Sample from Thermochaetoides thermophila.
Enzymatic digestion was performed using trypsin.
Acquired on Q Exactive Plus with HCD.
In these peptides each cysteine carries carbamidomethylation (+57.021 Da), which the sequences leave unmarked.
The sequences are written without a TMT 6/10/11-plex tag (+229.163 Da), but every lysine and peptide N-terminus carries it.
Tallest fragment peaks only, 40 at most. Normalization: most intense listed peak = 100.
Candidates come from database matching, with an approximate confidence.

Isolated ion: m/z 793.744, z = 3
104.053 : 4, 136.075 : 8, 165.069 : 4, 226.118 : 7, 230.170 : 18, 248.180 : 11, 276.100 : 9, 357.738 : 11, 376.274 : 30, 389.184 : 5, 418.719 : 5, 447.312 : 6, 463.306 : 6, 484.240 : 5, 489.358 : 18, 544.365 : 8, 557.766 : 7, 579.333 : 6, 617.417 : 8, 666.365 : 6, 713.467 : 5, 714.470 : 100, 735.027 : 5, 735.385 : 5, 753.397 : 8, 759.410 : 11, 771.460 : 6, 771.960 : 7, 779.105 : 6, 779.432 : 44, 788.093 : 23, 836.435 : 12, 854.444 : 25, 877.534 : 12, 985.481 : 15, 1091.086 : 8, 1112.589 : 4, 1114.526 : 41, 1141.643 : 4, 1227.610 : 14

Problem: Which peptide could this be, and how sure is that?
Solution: SVYSSTMELM(ox)QYPQIK (confidence 99%)

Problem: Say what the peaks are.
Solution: 376.27 [y1], 489.36 [y2], 617.42 [y3], 714.47 [y4], 357.74 [y4++], 877.53 [y5], 579.33 [b3], 666.37 [b4], 753.40 [b5], 854.44 [b6], 985.48 [b7], 1114.53 [b8], 1227.61 [b9], 735.39 [b5-H2O], 836.44 [b6-H2O], 226.12 [int. PQ], 276.10 [int. M(ox)Q], 389.18 [int. LM(ox)Q], 104.05 [immonium M], 136.08 [immonium Y], 230.17 [tag ion]

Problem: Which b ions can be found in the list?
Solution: b3, b4, b5, b6, b7, b8 and b9.

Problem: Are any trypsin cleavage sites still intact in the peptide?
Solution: Missed cleavages: none.